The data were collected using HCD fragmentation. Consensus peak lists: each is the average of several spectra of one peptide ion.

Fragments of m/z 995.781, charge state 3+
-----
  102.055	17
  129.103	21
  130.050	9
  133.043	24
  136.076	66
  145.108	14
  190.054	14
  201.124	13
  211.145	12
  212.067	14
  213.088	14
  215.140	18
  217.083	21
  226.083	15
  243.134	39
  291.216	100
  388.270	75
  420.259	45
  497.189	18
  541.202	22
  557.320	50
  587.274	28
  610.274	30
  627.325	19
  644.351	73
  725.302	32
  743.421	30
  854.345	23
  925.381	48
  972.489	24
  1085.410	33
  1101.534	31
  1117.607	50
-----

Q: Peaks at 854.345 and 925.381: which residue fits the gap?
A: The match is alanine (A): gap 71.036, residue mass 71.037.

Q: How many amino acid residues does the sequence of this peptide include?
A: Its length is 23 residues.

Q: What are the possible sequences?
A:
1) [iTRAQ4plex]-S[Phospho]NALDEAC[Carbamidomethyl]LELSEEVENDVSHEK[iTRAQ4plex]	firm, 99%

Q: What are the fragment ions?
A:
* 291.216 = y1
* 420.259 = y2
* 557.320 = y3
* 644.351 = y4
* 743.421 = y5
* 972.489 = y7
* 1101.534 = y8
* 497.189 = b3
* 610.274 = b4
* 725.302 = b5
* 854.345 = b6
* 925.381 = b7
* 1085.410 = b8
* 627.325 = b5-H3PO4
* 201.124 = int LS
* 215.140 = int LE-CO
* 217.083 = int SE
* 243.134 = int LE
* 102.055 = E immonium
* 133.043 = C(cam) immonium
* 145.108 = whole tag

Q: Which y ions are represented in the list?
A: y1, y2, y3, y4, y5, y7 and y8.